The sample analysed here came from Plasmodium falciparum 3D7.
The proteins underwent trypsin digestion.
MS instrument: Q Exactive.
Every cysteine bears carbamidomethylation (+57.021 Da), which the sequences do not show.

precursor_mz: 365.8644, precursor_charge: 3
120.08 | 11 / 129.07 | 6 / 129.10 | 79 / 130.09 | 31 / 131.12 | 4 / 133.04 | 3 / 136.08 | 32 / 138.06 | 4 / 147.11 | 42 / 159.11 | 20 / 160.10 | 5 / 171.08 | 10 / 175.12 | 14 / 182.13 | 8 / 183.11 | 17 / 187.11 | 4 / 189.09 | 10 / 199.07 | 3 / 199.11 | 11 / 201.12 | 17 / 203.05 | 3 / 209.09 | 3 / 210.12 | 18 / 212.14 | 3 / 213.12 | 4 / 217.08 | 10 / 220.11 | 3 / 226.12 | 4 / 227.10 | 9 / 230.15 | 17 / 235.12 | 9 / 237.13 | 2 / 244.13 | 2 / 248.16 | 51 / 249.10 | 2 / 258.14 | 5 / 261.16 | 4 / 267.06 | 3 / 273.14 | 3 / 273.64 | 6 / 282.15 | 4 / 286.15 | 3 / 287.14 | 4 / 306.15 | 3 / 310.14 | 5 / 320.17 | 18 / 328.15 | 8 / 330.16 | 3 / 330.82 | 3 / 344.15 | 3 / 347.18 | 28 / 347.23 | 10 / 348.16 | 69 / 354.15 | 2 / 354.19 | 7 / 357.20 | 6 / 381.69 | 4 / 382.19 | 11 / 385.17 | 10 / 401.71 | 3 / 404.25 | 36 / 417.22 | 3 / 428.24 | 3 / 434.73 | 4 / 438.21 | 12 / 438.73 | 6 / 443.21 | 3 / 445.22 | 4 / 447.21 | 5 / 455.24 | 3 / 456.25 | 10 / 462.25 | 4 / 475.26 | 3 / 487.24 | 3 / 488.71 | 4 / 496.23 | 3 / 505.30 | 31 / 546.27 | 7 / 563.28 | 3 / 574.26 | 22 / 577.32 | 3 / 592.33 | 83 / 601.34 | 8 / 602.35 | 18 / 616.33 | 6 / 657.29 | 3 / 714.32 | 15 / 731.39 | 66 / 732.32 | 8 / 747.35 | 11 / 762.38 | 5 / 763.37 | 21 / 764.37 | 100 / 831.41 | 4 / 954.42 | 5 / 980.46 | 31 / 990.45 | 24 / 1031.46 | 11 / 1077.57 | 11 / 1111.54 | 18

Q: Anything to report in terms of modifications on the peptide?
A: Modifications to report: none.

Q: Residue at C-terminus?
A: K, lysine.

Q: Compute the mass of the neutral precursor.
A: 1094.571 Da, calculated as (m/z − 1.00728) × 3.

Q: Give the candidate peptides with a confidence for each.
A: QVHPETGVTK (99%)

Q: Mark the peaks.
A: 147.11 is y1 | 248.16 is y2 | 347.23 is y3 | 404.25 is y4 | 505.30 is y5 | 731.39 is y7 | 434.73 is y8 2+ | 462.25 is b4 | 129.10 is y1-H2O | 130.09 is y1-NH3 | 230.15 is y2-H2O | 616.33 is y6-H2O | 475.26 is y9-H2O 2+ | 210.12 is b2-H2O | 347.18 is b3-H2O | 348.16 is b3-NH3 | 445.22 is b4-NH3 | 574.26 is b5-NH3 | 287.14 is b5-H2O 2+ | 831.41 is b8-NH3 | 258.14 is int. TGV | 310.14 is int. PET-H2O | 328.15 is int. PET | 385.17 is int. PETG